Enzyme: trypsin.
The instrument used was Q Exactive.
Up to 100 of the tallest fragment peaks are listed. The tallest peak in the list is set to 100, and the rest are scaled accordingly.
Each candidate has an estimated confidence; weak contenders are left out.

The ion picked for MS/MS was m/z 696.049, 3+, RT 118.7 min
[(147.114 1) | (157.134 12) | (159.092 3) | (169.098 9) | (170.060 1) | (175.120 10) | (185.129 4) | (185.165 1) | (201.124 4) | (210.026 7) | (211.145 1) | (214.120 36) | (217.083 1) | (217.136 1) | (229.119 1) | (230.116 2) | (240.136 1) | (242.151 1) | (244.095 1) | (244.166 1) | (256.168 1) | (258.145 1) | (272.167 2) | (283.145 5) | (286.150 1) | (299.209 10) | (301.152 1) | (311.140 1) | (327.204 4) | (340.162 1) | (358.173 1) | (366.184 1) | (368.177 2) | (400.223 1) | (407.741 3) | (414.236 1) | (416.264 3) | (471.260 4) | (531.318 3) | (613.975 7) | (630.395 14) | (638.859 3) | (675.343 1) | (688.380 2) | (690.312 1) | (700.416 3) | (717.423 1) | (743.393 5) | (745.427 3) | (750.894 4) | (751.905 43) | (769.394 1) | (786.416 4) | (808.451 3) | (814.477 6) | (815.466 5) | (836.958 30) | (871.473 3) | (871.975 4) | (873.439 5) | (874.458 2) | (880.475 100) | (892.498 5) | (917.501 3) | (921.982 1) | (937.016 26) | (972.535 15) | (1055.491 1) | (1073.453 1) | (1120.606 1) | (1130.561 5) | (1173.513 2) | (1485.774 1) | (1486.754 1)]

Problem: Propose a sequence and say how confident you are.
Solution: AAAISGIPEREVFDTILQR
Posterior probability: 99%

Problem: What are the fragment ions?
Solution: 157.134 = int. AI-CO, 175.120 = y1, 185.129 = int. AI, 201.124 = int. IS, 211.145 = int. IP, 214.120 = b3, 217.083 = int. DT, 229.119 = int. EV, 240.136 = int. ISG-H2O, 242.151 = int. LQ, 256.168 = int. AAI, 258.145 = int. ISG, 286.150 = y2-NH3, 299.209 = a4, 327.204 = b4, 414.236 = b5, 416.264 = y3, 471.260 = b6, 630.395 = y5, 638.859 = y10++, 743.393 = y12-NH3++, 745.427 = y6, 751.905 = y12++, 808.451 = y13++, 836.958 = y14++, 871.473 = y15-H2O++, 871.975 = y15-H2O++ 13C, 880.475 = y15++, 892.498 = y7, 937.016 = y16++, 972.535 = y17++, 1120.606 = y9, 1485.774 = y12-NH3

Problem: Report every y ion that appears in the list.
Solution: y1, y3, y5, y6, y7, y9, y10, y12, y13, y14, y15, y16 and y17.

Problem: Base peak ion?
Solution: m/z 880.475 is labelled y15++, which refers to the last 15 residues (SGIPEREVFDTILQR), charge 2+.